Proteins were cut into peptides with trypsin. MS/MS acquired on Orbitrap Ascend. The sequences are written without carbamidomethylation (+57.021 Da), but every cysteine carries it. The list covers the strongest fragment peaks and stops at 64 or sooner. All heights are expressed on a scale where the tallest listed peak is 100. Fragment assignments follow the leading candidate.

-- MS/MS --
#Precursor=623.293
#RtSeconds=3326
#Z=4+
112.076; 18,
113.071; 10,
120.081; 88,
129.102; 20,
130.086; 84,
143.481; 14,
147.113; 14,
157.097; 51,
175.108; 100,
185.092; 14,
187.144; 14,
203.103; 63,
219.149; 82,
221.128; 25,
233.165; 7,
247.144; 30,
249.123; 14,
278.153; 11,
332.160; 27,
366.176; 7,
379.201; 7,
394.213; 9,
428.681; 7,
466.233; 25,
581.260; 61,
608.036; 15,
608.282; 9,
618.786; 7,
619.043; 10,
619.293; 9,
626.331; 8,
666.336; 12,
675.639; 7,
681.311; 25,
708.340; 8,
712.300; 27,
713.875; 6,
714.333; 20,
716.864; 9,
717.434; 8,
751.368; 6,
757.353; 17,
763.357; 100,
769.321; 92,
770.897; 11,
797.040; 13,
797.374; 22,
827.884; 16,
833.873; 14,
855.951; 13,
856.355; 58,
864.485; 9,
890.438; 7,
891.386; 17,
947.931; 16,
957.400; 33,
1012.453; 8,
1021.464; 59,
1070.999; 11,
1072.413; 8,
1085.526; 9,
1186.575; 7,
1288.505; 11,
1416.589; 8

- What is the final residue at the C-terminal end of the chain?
  Lysine [K].

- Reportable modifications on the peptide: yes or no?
  No reportable modification.

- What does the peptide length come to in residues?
  Number of residues: 22.

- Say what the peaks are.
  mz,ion
120.08,immonium F
129.10,y1-H2O
130.09,y1-NH3
147.11,y1
175.11,a2
185.09,b2-H2O
203.10,b2
219.15,int. FV-CO
221.13,int. TF-CO
247.14,int. FV
249.12,int. TF
278.15,y2
332.16,b3-H2O
366.18,int. LDH
379.20,y3
394.21,int. FVF
428.68,y8 2+
466.23,y4
581.26,y5
618.79,precursor-H2O 4+
619.04,precursor-NH3 4+
619.29,precursor-NH3 4+ 13C
681.31,y18 3+
712.30,y6
714.33,y19 3+
763.36,y20 3+
769.32,y7
797.04,y21 3+
797.37,y21 3+ 13C
833.87,y15 2+
856.36,y8
891.39,y16 2+
947.93,y17 2+
957.40,y9
1012.45,y18-H2O 2+
1021.46,y18 2+
1071.00,y19 2+
1288.51,y12
1416.59,y13

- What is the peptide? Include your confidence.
  1) TTFVFLDHLKDTDTSGMDSTMK | 99%

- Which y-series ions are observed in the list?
  y1, y2, y3, y4, y5, y6, y7, y8, y9, y12, y13, y15, y16, y17, y18, y19, y20 and y21.

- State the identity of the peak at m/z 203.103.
  The ion b2 gives the peak at m/z 203.103; it corresponds to the first 2 residues (TT), charge 1+.

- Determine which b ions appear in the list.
  b2.